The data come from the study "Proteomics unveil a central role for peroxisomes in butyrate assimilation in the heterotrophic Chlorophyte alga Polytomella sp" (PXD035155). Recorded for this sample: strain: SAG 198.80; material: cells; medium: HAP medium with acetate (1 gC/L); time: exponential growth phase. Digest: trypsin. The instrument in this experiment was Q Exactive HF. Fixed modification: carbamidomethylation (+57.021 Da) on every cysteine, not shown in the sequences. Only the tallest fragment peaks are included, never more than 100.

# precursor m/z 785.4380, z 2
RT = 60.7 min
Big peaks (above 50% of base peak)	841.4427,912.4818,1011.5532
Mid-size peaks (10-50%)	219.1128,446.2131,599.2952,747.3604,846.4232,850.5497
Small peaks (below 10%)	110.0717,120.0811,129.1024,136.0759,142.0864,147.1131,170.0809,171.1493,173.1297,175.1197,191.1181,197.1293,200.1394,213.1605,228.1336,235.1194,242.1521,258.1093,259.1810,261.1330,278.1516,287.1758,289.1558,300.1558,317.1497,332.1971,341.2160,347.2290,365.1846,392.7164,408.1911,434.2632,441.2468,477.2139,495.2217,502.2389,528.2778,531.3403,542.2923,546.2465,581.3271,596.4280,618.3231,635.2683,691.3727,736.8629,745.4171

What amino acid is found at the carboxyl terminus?
Lysine, symbol K.

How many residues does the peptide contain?
Residues: 14.

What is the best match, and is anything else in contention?
AFLNIVAPYFSSLK 99%

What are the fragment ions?
- 120.0811: immonium F
- 129.1024: y1-18
- 136.0759: immonium Y
- 147.1131: y1
- 191.1181: a2
- 200.1394: LN-28 internal
- 213.1605: IV internal
- 219.1128: b2
- 228.1336: LN internal
- 332.1971: b3
- 341.2160: LNI internal
- 347.2290: y3
- 408.1911: PYF internal
- 434.2632: y4
- 495.2217: PYFS internal
- 542.2923: b5-17
- 581.3271: y5
- 841.4427: y7
- 912.4818: y8
- 1011.5532: y9

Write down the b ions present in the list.
b2 and b3.